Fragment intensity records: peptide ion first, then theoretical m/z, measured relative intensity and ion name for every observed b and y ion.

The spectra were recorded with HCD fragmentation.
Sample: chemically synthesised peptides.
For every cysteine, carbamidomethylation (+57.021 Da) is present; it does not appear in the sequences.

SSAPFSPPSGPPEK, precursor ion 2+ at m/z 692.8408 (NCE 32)
#1 147.11 2 = y_1+
#2 175.07 3 = b_2+
#3 246.11 2 = b_3+
#4 343.16 3 = b_4+
#5 356.19 1 = y_7++
#6 373.21 3 = y_3+
#7 404.71 13 = y_8++
#8 448.23 2 = y_9++
#9 470.26 12 = y_4+
#10 490.23 1 = b_5+
#11 527.28 6 = y_5+
#12 570.29 37 = y_11++
#13 577.26 2 = b_6+
#14 605.81 4 = y_12++
#15 614.31 4 = y_6+
#16 711.37 19 = y_7+
#17 808.42 100 = y_8+
#18 895.45 62 = y_9+
#19 1012.47 1 = b_11+
#20 1042.52 20 = y_10+
#21 1139.57 24 = y_11+
#22 1210.61 1 = y_12+

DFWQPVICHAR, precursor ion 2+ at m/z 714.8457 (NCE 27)
#1 175.12 1 = y_1+
#2 246.16 1 = y_2+
#3 263.10 6 = b_2+
#4 328.67 1 = y_5++
#5 383.21 2 = y_3+
#6 426.73 8 = y_7++
#7 449.18 12 = b_3+
#8 490.76 1 = y_8++
#9 543.25 7 = y_4+
#10 577.24 3 = b_4+
#11 583.80 4 = y_9++
#12 656.33 6 = y_5+
#13 657.33 1 = y_10++
#14 674.29 1 = b_5+
#15 755.40 3 = y_6+
#16 773.36 1 = b_6+
#17 852.45 100 = y_7+
#18 886.45 1 = b_7+
#19 980.51 14 = y_8+
#20 1166.59 3 = y_9+
#21 1183.54 1 = b_9+
#22 1254.57 1 = b_10+

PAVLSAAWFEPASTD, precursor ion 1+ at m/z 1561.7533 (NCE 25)
#1 268.17 5 = b_3+
#2 381.25 8 = b_4+
#3 468.28 6 = b_5+
#4 490.21 26 = y_5+
#5 539.32 9 = b_6+
#6 610.36 34 = b_7+
#7 619.26 8 = y_6+
#8 766.33 3 = y_7+
#9 796.44 31 = b_8+
#10 943.50 39 = b_9+
#11 952.40 14 = y_8+
#12 1023.44 7 = y_9+
#13 1072.55 100 = b_10+
#14 1094.48 4 = y_10+
#15 1240.64 10 = b_12+
#16 1327.67 6 = b_13+
#17 1428.72 4 = b_14+

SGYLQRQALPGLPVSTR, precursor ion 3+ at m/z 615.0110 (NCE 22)
#1 145.06 1 = b_2+
#2 175.12 1 = y_1+
#3 280.16 10 = y_5++
#4 308.12 2 = b_3+
#5 336.71 1 = y_6++
#6 363.20 1 = y_3+
#7 413.74 76 = y_8++
#8 417.22 2 = b_7++
#9 421.21 1 = b_4+
#10 452.74 38 = b_8++
#11 462.27 1 = y_4+
#12 470.28 4 = y_9++
#13 509.28 47 = b_9++
#14 549.27 1 = b_5+
#15 557.80 5 = b_10++
#16 559.32 41 = y_5+
#17 586.31 11 = b_11++
#18 642.86 17 = b_12++
#19 647.88 2 = y_12++
#20 672.40 1 = y_6+
#21 691.38 1 = b_13++
#22 705.37 1 = b_6+
#23 711.91 4 = y_13++
#24 729.43 6 = y_7+
#25 768.45 5 = y_14++
#26 826.48 100 = y_8+
#27 833.43 1 = b_7+
#28 849.99 1 = y_15++
#29 904.46 19 = b_8+
#30 939.56 2 = y_9+
#31 1017.55 40 = b_9+
#32 1171.62 1 = b_11+
#33 1284.71 4 = b_12+

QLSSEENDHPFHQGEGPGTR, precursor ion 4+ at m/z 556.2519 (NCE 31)
#1 175.12 17 = y_1+
#2 215.62 10 = y_4++
#3 242.15 17 = b_2+
#4 244.13 6 = y_5++
#5 333.19 6 = y_3+
#6 401.20 8 = y_8++
#7 430.24 17 = y_4+
#8 440.55 11 = y_12+++
#9 469.73 18 = y_9++
#10 478.89 5 = y_13+++
#11 487.26 41 = y_5+
#12 516.90 12 = y_14+++
#13 517.23 8 = b_13+++
#14 545.26 8 = b_5+
#15 559.92 34 = y_15+++
#16 591.79 68 = y_11++
#17 602.93 40 = y_16+++
#18 616.30 18 = y_6+
#19 631.94 67 = y_17+++
#20 649.61 12 = b_18+++
#21 660.32 17 = y_12++
#22 660.95 100 = y_18+++
#23 673.33 56 = y_7+
#24 683.30 7 = b_19+++
#25 698.65 7 = y_19+++
#26 717.83 7 = y_13++
#27 774.85 18 = y_14++
#28 775.34 21 = b_13++
#29 801.38 18 = y_8+
#30 839.37 20 = y_15++
#31 868.37 7 = b_15++
#32 903.89 16 = y_16++

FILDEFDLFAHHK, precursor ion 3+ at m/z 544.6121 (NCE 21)
#1 147.11 1 = y_1+
#2 261.16 17 = b_2+
#3 284.17 1 = y_2+
#4 374.24 1 = b_3+
#5 376.71 1 = y_6++
#6 421.23 1 = y_3+
#7 492.27 1 = y_4+
#8 507.76 1 = y_8++
#9 572.28 2 = y_9++
#10 629.80 12 = y_10++
#11 639.34 2 = y_5+
#12 686.34 100 = y_11++
#13 742.88 8 = y_12++
#14 880.41 1 = b_7+

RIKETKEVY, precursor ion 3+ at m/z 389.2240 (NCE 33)
#1 182.08 100 = y_1+
#2 264.17 17 = b_4++
#3 270.19 34 = b_2+
#4 281.15 5 = y_2+
#5 314.69 2 = b_5++
#6 378.74 30 = b_6++
#7 398.29 33 = b_3+
#8 443.26 66 = b_7++
#9 492.80 29 = b_8++
#10 527.33 15 = b_4+
#11 538.29 6 = y_4+
#12 628.38 17 = b_5+
#13 639.33 6 = y_5+
#14 756.47 16 = b_6+
#15 885.52 13 = b_7+